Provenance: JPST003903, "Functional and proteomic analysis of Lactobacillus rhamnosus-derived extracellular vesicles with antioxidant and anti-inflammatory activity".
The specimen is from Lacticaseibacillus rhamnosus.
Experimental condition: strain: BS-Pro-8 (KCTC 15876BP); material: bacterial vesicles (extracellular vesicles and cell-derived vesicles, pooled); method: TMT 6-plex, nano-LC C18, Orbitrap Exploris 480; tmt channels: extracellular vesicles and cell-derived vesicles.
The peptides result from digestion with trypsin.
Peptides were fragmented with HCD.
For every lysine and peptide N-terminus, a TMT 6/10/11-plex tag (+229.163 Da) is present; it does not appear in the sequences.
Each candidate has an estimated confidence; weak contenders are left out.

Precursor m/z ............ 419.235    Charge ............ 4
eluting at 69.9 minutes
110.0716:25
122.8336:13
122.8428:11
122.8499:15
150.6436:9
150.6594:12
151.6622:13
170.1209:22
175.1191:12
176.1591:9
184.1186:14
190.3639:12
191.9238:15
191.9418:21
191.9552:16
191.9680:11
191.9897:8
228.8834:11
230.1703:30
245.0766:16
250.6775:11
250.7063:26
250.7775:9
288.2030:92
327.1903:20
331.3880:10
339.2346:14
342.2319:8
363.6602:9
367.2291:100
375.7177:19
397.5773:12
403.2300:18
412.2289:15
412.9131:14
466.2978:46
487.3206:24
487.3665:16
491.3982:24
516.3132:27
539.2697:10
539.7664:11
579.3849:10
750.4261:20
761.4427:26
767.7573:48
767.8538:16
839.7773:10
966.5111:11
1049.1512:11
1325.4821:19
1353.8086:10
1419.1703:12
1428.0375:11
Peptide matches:
#1 HVIEDTPHLDLR: very high, 99%
PTMs: only the fixed ones
Monoisotopic mass: 1672.9100 Da
Explained intensity: 48%
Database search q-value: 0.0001
Protein: tRNA uridine 5-carboxymethylaminomethyl modification enzyme MnmG (mnmG, A0AAX0JY91)
Protein's organism: Lacticaseibacillus rhamnosus
Order not shown by the fragments: E4-D5
Fragment matches: 367.23 [b1+], 288.20 [y2+], 466.30 [b2+], 230.17 [tag ion], 516.31 [y4+], 110.07 [immonium H], 327.19 [y5++], 750.43 [y6+], 375.72 [y6++], 403.23 [y3+], 245.08 [int ED], 412.23 [b5++], 339.23 [a1+], 184.12 [b1++], 175.12 [y1+], 539.77 [y9-NH3++], 539.27 [y9-H2O++], 579.38 [b3+]